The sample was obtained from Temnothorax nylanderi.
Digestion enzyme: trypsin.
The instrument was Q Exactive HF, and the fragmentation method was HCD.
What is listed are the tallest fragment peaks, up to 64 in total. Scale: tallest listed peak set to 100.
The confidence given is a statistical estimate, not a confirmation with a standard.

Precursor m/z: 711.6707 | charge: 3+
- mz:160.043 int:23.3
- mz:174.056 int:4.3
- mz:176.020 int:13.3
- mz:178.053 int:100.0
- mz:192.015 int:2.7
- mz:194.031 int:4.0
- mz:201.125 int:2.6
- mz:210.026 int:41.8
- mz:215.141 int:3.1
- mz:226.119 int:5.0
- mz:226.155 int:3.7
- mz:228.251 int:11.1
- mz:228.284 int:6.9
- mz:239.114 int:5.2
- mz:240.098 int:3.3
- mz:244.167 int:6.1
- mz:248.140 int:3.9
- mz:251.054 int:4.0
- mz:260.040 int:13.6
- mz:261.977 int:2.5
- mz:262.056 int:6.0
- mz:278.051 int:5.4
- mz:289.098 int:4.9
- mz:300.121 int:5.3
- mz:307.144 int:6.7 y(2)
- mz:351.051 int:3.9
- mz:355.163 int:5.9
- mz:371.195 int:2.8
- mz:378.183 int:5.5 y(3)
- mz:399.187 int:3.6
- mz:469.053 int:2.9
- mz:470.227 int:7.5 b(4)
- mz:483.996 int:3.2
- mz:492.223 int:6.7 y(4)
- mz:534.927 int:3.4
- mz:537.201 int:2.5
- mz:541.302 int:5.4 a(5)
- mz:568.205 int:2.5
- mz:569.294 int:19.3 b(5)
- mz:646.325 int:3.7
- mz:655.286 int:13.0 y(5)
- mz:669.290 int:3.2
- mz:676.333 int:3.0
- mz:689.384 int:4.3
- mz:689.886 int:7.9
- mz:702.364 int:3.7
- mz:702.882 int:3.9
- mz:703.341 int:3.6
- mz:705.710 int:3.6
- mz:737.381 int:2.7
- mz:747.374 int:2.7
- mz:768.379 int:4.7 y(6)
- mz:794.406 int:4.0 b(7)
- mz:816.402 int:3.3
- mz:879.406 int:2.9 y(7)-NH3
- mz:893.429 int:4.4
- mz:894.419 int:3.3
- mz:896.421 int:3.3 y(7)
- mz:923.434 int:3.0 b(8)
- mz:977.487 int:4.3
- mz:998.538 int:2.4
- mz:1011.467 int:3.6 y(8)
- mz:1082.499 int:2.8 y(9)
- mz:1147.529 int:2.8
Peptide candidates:
- [+57.0215]-LPSDVPQEQADQLYNAC[+57.0215]K	more likely than not, 75%
Precursor neutral mass: 2131.990 Da